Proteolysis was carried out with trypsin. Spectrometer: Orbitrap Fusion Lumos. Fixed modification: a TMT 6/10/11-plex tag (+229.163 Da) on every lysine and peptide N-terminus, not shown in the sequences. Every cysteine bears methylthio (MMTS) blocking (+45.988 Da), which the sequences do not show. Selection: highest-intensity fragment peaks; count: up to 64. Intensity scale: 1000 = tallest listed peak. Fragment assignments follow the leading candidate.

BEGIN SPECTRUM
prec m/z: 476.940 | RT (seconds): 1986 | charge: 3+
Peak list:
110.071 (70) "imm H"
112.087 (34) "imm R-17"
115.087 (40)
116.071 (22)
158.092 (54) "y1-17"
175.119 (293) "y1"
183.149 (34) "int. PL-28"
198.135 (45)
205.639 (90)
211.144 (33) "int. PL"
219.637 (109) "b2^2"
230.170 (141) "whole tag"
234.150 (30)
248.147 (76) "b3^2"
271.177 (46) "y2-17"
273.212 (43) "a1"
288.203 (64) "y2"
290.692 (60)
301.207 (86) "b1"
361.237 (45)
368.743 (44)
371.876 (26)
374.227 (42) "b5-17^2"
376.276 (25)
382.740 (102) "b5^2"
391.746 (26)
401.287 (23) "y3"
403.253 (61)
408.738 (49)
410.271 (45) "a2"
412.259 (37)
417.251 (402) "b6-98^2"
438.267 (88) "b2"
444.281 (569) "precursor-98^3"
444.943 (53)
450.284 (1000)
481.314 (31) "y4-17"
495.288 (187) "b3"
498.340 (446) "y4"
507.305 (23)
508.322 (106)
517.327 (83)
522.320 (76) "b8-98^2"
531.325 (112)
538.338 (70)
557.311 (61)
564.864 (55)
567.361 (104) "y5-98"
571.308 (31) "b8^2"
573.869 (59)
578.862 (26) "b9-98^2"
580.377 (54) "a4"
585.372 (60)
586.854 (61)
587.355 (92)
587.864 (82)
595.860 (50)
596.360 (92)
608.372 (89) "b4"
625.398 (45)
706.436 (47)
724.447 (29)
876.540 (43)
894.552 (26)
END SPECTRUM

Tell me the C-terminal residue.
Arginine, R.

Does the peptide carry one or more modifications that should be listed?
Yes. Present: phosphorylation on S6.

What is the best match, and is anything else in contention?
AHGLRS(ph)PLLR - 0.99